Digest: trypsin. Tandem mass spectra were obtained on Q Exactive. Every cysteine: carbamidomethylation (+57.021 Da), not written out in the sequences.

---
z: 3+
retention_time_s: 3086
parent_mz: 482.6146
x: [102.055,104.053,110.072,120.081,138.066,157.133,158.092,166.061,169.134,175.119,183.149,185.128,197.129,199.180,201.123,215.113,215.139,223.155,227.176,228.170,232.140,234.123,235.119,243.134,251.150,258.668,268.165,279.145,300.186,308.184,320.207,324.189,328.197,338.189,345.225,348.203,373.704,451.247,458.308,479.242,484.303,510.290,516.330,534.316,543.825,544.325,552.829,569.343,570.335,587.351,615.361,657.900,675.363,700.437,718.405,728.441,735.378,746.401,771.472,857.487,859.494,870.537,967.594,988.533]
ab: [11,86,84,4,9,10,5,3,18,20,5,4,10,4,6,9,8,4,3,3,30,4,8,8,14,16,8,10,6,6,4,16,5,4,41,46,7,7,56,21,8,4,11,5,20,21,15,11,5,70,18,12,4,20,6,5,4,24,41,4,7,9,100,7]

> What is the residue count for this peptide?
A total of 13 residues.

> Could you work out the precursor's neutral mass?
1444.822 Da, calculated as (m/z − 1.00728) × 3.

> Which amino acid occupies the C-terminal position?
Arginine (R).

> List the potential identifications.
MPLHPVAIELLGR [firm, 99%]

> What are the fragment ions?
y_1 at 175.119; y_2 at 232.140; y_3 at 345.225; y_4 at 458.308; y_5 at 587.351; y_6 at 700.437; y_7 at 771.472; y_8 at 870.537; y_9 at 967.594; y_9++ at 484.303; y_10++ at 552.829; y_12++ at 657.900; b_4 at 479.242; b_6 at 675.363; b_6++ at 338.189; b_7 at 746.401; b_7++ at 373.704; b_8 at 859.494; b_9 at 988.533; y_1-NH3 at 158.092; y_2-NH3 at 215.113; y_3-NH3 at 328.197; y_5-H2O at 569.343; y_10-H2O++ at 543.825; a_4 at 451.247; a_7 at 718.405; internal AI-CO at 157.133; internal PV-CO at 169.134; internal AI at 185.128; internal PV at 197.129; internal LL-CO at 199.180; internal IE-CO at 215.139; internal LH-CO at 223.155; internal LL at 227.176; internal HP at 235.119; internal IE at 243.134; internal LH at 251.150; internal PVA at 268.165; internal PLH at 348.203; internal PVAIE at 510.290; internal PLHPV at 544.325; internal PLHPVA at 615.361; immonium E at 102.055; immonium M at 104.053; immonium H at 110.072